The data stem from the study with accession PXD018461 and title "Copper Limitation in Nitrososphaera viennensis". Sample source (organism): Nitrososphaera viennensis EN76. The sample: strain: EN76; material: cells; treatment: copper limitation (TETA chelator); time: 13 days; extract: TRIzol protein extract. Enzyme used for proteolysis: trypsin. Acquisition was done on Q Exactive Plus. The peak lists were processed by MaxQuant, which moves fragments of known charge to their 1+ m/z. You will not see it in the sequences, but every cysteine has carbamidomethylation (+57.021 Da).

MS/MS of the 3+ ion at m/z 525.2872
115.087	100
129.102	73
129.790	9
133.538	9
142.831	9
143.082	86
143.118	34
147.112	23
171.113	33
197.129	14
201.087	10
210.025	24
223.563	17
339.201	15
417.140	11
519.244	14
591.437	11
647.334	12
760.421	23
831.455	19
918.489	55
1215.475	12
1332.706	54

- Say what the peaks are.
  115.087: a2 | 143.082: b2 | 129.102: y1-H2O | 918.489: y8 | 1332.706: y12 | 143.118: internal-AV-CO | 171.113: internal-AV | 147.112: y1 | 760.421: y6 | 831.455: y7 | 519.244: y4 | 647.334: y5 | 201.087: internal-AE

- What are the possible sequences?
  AAVAETLSAIKDEQK
Estimated confidence: confident

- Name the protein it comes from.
  Putative Mg-chelatase subunit (NVIE_008220, A0A060HIB4), residues 490 to 504.

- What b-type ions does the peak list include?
  b2.